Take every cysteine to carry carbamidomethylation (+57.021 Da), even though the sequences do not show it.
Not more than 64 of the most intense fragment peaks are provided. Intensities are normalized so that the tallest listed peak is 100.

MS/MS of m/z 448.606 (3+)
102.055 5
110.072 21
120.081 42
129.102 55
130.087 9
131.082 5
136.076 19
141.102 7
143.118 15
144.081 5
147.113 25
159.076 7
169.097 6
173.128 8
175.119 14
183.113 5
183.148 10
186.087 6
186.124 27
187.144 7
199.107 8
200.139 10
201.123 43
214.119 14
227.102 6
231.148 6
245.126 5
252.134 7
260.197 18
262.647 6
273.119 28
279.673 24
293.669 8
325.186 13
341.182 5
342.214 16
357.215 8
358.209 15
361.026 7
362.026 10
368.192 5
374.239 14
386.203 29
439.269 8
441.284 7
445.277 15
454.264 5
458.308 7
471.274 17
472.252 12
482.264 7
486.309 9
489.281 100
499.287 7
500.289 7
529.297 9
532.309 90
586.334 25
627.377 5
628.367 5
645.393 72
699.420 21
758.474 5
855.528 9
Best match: NVKFPILSANIK (99%)
PTMs: none | Molecular formula: C63H106N16O16 | Calculated monoisotopic mass: 1342.7973 Da | Share of listed intensity explained: 74% | Backbone bonds with an ion: 10 of 11
Peak annotations:
120.081  F immonium
129.102  y1-H2O
130.087  y1-NH3
131.082  internal SA-CO
147.113  y1
159.076  internal SA
173.128  internal LS-CO
183.113  internal LS-H2O
186.087  internal AN
186.124  a2
201.123  internal LS
214.119  b2
245.126  internal FP
260.197  y2
273.119  internal SAN
293.669  b5++
325.186  b3-NH3
342.214  b3
357.215  y3-NH3
374.239  y3
386.203  internal LSAN
445.277  y4
471.274  b4-H2O
472.252  b4-NH3
486.309  internal KFPI
489.281  b4
532.309  y5
586.334  b5
627.377  y6-H2O
628.367  y6-NH3
645.393  y6
699.420  b6
758.474  y7
855.528  y8

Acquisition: Derived from Mus musculus. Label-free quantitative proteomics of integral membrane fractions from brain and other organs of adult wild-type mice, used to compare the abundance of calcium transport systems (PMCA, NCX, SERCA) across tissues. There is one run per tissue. The sample: genotype: wild type; material: lung; extract: integral membrane fraction (carbonate-extracted); time: adult. Cleaved with trypsin.